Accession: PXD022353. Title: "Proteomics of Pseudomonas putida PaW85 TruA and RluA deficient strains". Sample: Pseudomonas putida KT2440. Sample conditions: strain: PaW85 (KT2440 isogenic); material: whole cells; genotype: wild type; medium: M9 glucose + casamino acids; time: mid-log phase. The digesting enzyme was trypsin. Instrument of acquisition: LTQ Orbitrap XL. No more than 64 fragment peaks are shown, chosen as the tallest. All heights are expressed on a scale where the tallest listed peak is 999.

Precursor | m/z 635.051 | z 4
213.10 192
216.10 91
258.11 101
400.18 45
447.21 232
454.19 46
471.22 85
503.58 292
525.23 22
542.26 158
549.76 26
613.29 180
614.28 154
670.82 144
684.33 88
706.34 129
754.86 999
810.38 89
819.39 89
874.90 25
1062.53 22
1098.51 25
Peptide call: AAQEAAAASQEPALEAADEHKPHHG at M+1
Match confidence: 0.55
Also possible: AAQEAAAASEEPALEAADEHKPHHG (0.30)
Neutral mass: 2536.175 Da (M+1 peak)
Fragment ions (first sequence): y2 at 213.10, int(SQ) at 216.10, int(QE) at 258.11, b4 at 400.18, y4 at 447.21, b5-NH3 at 454.19, b5 at 471.22, y14^3 at 503.58, b6-NH3 at 525.23, b6 at 542.26, y10^2 at 549.76, b7 at 613.29, y11^2 at 614.28, y12^2 at 670.82, b8 at 684.33, y13^2 at 706.34, y14^2 at 754.86, y15-H2O^2 at 810.38, y15^2 at 819.39, y16-NH3^2 at 874.90, y10 at 1098.51